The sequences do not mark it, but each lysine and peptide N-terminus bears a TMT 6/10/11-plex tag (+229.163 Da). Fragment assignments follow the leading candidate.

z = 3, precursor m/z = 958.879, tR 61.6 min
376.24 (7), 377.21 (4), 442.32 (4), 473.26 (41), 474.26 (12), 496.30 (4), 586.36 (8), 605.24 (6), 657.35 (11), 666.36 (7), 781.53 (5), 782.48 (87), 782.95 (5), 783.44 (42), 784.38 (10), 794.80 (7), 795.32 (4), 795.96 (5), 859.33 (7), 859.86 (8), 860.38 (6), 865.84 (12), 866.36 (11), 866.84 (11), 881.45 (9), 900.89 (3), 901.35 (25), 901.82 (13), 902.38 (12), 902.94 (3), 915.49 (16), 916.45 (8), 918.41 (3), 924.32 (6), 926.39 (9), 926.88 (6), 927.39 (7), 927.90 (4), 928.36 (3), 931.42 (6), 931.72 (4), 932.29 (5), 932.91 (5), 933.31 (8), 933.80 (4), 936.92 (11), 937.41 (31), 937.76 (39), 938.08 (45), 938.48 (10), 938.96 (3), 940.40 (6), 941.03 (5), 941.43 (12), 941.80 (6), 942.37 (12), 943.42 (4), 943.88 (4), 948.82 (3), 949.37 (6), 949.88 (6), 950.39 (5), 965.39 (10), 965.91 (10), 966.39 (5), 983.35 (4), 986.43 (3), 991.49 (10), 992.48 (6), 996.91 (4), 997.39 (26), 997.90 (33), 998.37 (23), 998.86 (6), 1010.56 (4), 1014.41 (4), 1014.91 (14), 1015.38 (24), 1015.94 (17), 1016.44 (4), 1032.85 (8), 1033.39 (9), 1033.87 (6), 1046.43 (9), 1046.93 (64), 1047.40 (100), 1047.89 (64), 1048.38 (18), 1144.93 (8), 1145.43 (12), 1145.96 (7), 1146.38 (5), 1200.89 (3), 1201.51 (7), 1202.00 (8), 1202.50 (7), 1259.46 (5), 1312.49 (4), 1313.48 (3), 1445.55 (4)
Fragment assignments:
376.24: y1
473.26: y2
586.36: y3
782.48: y5
881.45: y6
1010.56: y7
942.37: y14^2
991.49: b5
859.86: b11^2
997.90: b13^2
1047.40: b14^2
1145.43: b16^2
1202.00: b17^2 or b7
474.26: y2 isotope
992.48: b5 isotope
Best candidate: FVASKPLEEEEM[Oxidation]EVPVLPK [99%]
Theoretical neutral mass: 2873.6069 Da | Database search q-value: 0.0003

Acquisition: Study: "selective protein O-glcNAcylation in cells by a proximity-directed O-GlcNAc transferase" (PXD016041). Sample origin: Homo sapiens. Digestion: trypsin. Instrument: LTQ Orbitrap (fragmentation by CID). Fragment tolerance: 0.5 m/z.